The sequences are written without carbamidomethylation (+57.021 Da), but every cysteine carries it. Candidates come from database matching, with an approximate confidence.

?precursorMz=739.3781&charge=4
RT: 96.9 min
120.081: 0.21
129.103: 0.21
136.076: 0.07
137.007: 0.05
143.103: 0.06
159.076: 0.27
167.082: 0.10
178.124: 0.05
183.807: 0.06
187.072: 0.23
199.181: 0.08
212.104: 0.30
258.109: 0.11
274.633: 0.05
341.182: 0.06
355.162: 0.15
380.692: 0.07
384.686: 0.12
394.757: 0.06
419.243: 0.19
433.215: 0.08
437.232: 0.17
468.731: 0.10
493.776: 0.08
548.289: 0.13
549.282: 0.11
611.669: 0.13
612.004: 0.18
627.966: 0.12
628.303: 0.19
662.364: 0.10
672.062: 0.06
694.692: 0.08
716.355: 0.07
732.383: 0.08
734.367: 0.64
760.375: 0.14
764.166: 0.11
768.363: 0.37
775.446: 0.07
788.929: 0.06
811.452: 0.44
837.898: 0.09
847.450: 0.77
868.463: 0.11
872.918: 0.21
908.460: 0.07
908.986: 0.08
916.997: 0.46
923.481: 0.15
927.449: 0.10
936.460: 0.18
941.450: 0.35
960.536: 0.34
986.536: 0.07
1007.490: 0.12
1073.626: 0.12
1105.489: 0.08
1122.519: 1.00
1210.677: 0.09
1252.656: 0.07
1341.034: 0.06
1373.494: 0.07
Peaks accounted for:
419.243  y3 +MRL
548.289  y4 +E
734.367  y5 +W
847.450  y6 +L
960.536  y7 +I
1073.626  y8 +L
1210.677  y9 +H
811.452  y13++
868.463  y14++ +N
916.997  y15++ +P
611.669  y15+++
923.481  y24+++
187.072  b2 +DA
258.109  b3 +A
768.363  b7
384.686  b7++
433.215  b8++ +P
936.460  b9 +A
468.731  b9++
1007.490  b10 +A
1122.519  b11 +D
872.918  b17++
941.450  b18++ +H
627.966  b18+++
716.355  y5-H2O
1105.489  b11-NH3
159.076  a2
908.460  a9
212.104  int. PN
341.182  int. PKD
355.162  int. PAAD
549.282  int. PKDAH
662.364  int. PKDAHL
612.004  y15+++ isotope
628.303  b18+++ isotope
Sequence: DAAERPQPAADPNPKDAHLILWEMRL (99%)
Modified residues: none
Formula: C130H204N38O39S
Calculated monoisotopic mass: 2953.4869 Da
Error: -1.2 ppm
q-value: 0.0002
Taxon: Trichoplusia ni
Observed mass: 2953.483 Da
Order not fixed by the main ion series: D1-A2, E4-Q7, P14-A17, M24-L26

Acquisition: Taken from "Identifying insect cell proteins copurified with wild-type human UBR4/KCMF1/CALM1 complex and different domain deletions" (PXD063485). The biological source of the sample is Trichoplusia ni. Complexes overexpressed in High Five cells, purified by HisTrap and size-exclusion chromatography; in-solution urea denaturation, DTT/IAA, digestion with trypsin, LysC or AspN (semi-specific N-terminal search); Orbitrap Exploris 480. Experimental condition: strain: High Five cells; material: purified recombinant human UBR4/KCMF1/CALM1 complex with copurified insect proteins; extract: HisTrap affinity and size-exclusion purification. Peptides were produced with Asp-N as the protease. The peptide ions were fragmented by HCD; the mass spectrometer was Orbitrap Exploris 480.